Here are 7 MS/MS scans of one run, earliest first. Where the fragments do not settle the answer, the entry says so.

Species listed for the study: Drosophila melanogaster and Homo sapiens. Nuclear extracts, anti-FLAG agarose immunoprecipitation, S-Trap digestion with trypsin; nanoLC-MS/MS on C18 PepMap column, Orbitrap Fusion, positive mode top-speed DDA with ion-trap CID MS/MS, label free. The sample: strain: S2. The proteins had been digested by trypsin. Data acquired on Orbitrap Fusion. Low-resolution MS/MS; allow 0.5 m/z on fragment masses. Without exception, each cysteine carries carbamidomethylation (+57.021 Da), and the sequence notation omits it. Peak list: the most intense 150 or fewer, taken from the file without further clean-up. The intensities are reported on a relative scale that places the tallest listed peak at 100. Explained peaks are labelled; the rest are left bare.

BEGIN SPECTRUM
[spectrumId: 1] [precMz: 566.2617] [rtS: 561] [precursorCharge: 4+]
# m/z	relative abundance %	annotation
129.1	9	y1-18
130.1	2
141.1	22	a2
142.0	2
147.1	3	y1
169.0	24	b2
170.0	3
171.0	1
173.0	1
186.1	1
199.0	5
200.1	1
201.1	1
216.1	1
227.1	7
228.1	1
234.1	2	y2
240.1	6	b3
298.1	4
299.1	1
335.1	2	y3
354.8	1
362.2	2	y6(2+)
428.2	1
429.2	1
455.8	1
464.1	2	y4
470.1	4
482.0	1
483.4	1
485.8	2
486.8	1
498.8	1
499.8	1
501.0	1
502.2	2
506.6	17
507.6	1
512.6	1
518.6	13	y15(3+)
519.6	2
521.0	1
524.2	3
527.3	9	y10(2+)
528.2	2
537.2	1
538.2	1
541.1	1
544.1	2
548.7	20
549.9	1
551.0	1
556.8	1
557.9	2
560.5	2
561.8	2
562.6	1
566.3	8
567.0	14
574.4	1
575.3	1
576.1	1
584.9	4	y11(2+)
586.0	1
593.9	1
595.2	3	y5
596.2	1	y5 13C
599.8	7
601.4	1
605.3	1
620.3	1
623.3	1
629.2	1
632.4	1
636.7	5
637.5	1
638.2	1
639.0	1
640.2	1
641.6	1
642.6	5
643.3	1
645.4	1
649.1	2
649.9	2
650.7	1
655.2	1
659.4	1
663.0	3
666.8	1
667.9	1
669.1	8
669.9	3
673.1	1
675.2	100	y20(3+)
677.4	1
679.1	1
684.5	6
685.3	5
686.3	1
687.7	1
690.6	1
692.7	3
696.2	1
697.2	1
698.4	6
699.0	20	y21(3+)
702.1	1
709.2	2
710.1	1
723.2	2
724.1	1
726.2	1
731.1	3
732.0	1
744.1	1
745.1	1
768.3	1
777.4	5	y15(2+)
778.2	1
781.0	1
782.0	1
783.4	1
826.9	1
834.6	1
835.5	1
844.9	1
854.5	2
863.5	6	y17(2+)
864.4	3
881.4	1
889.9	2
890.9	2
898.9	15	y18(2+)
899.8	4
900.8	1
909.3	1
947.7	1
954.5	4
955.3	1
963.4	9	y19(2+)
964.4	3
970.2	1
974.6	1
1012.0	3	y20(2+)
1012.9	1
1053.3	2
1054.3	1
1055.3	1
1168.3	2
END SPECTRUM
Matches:
1. APAPEAGDGKAEN(deam)GSGEKMETSK, probability 95%
Species: Drosophila melanogaster
Neutral mass: 2261.018 Da

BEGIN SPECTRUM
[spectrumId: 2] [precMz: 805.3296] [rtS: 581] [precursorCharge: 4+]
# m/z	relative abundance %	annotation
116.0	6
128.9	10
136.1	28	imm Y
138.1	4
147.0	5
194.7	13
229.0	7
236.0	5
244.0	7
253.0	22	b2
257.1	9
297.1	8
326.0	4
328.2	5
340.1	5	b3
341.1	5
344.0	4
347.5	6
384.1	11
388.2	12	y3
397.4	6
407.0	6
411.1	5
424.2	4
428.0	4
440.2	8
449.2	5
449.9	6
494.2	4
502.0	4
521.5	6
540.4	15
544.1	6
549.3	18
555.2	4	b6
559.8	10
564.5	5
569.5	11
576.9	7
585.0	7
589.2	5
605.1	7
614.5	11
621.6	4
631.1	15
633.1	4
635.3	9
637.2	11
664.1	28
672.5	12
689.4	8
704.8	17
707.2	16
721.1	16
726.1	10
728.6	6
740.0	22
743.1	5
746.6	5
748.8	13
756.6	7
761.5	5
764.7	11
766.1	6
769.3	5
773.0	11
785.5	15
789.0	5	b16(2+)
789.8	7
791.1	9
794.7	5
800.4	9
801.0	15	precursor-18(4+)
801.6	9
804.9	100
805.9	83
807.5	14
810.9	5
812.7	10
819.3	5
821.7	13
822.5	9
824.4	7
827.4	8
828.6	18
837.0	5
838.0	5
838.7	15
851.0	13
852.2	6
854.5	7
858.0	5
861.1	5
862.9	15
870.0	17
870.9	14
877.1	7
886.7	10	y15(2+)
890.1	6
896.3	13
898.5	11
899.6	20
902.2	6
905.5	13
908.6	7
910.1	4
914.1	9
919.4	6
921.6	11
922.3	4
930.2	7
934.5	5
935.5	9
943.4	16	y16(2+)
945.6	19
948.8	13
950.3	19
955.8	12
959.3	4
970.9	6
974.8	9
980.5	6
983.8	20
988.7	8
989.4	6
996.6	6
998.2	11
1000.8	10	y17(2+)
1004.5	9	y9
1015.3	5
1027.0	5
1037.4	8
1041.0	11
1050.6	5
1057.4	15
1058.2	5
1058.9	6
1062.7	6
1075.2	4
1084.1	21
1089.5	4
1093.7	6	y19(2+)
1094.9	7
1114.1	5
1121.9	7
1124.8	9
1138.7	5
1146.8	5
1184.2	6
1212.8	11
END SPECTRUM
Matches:
1. DHSTGGGNSGYADNNESNNHWNN(deam)SQGDGRR, probability 25%
2. DHSTGGGNSGYADNNESNNHWN(deam)NSQGDGRR, probability 20%
3. DHSTGGGNSGYADNNESNNHWNNSQ(deam)GDGRR, probability 15%
4. DHSTGGGNSGYADNNESNN(deam)HWNNSQGDGRR, probability 15%
Positional isomers that this scan does not fully resolve.
Neutral mass: 3217.289 Da

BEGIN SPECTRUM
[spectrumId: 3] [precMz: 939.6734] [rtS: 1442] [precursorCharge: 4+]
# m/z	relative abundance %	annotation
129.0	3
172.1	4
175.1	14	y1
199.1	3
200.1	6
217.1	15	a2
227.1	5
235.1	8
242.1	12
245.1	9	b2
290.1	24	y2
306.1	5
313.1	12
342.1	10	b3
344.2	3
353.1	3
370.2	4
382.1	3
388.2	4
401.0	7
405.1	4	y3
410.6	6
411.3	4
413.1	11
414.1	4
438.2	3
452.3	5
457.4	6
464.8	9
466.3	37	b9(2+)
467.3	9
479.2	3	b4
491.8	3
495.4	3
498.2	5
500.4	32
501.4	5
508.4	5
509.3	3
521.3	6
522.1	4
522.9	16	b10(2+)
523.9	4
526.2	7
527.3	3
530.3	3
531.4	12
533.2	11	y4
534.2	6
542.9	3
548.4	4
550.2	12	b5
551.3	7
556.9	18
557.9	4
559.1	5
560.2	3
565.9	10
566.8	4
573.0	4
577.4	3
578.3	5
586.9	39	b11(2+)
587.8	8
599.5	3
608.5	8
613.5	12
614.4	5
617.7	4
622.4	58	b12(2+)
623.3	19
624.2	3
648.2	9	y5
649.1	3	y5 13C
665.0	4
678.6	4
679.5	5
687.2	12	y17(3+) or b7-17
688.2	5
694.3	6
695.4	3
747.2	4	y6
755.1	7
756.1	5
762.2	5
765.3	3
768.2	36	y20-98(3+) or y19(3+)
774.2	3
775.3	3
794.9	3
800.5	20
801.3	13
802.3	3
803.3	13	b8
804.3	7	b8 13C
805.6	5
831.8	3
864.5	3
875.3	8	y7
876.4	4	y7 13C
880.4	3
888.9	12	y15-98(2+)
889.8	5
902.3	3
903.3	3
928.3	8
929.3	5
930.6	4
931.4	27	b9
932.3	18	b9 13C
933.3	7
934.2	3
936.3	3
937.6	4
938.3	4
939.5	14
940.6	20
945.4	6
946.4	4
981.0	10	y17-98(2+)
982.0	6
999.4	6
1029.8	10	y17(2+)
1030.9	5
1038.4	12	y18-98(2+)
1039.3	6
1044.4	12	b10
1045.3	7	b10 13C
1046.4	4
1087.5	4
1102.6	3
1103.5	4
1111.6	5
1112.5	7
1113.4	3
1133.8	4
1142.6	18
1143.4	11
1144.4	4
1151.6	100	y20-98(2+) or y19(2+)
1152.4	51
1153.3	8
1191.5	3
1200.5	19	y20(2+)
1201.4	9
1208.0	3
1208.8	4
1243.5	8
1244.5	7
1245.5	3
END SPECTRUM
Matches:
1. MLPHAPGVQIQAIPEDAINDES(ph)DDEDKVDKDDR, probability 85%
Neutral mass: 3754.664 Da

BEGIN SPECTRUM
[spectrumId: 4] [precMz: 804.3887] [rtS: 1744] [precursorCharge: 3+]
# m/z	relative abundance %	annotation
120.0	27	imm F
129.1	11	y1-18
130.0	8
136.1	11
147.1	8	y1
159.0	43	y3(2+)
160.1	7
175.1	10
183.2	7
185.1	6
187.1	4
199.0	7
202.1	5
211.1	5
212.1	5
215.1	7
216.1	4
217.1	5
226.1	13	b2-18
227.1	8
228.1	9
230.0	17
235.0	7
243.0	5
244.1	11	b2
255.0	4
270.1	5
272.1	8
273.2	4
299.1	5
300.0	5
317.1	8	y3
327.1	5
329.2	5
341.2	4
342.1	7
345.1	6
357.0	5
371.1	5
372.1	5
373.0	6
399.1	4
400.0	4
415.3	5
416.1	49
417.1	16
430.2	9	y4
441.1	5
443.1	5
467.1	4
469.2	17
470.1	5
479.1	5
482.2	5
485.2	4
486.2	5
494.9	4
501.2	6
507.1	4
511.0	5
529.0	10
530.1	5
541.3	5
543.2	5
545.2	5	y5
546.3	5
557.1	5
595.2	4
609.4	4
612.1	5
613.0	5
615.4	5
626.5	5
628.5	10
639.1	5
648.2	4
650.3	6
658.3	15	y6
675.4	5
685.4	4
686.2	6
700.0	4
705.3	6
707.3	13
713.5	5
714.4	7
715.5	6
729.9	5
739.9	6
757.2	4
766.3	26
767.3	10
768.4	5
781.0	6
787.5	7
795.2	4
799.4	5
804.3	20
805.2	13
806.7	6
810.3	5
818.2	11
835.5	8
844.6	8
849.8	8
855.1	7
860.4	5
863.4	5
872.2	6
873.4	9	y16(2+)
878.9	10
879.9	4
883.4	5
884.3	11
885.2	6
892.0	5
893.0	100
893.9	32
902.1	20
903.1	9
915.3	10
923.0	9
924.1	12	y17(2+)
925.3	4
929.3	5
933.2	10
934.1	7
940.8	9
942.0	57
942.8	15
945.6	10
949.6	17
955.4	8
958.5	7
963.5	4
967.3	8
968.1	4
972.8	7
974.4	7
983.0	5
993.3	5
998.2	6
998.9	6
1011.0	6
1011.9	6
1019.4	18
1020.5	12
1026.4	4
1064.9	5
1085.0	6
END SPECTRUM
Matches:
1. ENFSSTGN(deam)FGFGIQEHIDLGIK, probability 55%
2. ENFSSTGNFGFGIQ(deam)EHIDLGIK, probability 35%
Positional isomers that this scan does not fully resolve.
Species: Drosophila melanogaster
Neutral mass: 2410.144 Da

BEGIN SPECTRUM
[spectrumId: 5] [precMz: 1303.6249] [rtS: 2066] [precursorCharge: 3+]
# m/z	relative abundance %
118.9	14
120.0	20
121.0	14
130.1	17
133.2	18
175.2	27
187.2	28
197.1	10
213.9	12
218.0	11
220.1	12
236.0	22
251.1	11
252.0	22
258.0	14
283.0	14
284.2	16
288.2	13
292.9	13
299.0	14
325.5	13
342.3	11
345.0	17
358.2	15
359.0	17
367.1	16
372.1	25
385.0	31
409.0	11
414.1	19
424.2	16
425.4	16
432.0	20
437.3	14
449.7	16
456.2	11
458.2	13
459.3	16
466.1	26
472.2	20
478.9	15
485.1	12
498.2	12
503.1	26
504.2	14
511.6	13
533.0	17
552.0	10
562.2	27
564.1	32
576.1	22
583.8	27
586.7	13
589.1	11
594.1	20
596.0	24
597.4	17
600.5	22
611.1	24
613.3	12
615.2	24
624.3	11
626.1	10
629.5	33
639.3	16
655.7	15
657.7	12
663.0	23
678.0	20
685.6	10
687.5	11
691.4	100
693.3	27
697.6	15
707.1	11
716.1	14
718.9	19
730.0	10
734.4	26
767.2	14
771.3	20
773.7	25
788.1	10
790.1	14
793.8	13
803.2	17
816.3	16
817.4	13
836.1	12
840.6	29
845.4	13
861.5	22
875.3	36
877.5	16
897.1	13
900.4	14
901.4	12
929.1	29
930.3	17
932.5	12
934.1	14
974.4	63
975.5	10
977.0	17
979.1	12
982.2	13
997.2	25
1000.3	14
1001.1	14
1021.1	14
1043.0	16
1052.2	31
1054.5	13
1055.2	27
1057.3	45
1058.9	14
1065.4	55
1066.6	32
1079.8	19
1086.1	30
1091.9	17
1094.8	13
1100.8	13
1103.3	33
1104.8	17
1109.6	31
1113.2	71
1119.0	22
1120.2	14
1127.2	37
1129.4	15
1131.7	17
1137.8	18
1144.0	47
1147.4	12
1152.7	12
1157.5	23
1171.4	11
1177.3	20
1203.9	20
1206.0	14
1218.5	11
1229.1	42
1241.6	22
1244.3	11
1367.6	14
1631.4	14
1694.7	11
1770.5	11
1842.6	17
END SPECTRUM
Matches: unknown
Neutral mass: 3907.853 Da

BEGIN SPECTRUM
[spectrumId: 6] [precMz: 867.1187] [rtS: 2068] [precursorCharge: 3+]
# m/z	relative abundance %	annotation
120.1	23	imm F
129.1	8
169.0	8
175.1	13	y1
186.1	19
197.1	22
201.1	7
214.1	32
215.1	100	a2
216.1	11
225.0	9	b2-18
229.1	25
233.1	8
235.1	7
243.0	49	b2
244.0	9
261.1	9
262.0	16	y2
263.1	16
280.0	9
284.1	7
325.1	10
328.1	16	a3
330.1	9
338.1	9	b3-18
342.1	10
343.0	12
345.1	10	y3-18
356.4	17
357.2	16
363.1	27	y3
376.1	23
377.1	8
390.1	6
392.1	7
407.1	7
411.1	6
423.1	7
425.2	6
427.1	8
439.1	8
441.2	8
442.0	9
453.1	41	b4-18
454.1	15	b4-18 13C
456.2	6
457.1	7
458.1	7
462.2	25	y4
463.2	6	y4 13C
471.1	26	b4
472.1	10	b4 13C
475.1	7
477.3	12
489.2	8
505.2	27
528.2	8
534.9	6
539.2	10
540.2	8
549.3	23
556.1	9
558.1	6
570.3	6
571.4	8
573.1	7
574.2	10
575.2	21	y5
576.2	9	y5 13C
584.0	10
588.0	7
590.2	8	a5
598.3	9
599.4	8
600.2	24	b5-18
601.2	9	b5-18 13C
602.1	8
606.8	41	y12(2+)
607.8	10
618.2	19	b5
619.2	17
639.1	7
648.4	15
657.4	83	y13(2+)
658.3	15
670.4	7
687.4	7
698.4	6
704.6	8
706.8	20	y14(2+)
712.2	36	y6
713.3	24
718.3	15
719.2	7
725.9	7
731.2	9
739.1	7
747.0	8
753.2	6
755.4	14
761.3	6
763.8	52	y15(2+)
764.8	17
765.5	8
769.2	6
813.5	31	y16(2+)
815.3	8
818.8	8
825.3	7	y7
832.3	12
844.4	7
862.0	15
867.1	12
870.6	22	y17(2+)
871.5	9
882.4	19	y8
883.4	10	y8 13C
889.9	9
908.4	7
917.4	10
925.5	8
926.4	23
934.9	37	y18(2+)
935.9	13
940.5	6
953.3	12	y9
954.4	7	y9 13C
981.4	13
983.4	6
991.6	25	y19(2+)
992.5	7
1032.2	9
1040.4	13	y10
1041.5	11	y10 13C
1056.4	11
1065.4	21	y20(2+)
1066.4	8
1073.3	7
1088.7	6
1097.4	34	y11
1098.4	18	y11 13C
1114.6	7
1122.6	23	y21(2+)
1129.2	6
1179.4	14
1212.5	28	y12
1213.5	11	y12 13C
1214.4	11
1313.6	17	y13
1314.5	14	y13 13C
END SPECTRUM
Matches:
1. EILDFLENVNVTN(deam)GSAGIHLVTSR, probability 98%
Species: Drosophila melanogaster
Neutral mass: 2598.334 Da

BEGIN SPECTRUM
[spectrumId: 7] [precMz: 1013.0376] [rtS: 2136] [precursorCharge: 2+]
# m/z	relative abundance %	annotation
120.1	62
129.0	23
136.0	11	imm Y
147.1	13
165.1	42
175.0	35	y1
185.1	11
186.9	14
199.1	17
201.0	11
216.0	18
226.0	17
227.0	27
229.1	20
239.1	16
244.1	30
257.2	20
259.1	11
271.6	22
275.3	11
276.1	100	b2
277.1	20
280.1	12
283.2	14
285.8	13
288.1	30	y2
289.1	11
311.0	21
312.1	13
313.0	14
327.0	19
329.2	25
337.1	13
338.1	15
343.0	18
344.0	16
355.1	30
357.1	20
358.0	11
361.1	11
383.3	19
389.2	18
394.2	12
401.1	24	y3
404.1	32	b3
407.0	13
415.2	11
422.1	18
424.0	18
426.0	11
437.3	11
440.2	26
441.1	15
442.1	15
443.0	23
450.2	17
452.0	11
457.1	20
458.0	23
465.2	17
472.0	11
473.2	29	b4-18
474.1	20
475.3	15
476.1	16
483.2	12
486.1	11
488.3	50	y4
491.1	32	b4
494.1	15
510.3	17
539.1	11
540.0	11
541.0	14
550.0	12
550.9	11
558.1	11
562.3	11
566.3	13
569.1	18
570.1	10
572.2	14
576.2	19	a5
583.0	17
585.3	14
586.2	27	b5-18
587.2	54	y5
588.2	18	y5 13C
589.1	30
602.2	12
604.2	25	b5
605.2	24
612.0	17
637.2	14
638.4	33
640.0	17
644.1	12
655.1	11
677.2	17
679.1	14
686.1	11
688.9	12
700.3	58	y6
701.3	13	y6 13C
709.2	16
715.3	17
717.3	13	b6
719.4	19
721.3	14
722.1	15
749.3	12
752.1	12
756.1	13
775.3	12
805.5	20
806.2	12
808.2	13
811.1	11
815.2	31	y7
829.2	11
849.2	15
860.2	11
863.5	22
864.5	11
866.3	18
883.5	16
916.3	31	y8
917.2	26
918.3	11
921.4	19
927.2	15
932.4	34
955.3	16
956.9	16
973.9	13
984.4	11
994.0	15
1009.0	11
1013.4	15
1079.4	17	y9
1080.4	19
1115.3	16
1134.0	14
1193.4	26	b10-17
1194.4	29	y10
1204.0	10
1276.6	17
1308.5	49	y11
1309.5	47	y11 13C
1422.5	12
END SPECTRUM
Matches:
1. FQQSLLNN(deam)YTDIVSILR, probability 55%
2. FQQSLLN(deam)NYTDIVSILR, probability 45%
Positional isomers that this scan does not fully resolve.
Species: Drosophila melanogaster
Neutral mass: 2024.061 Da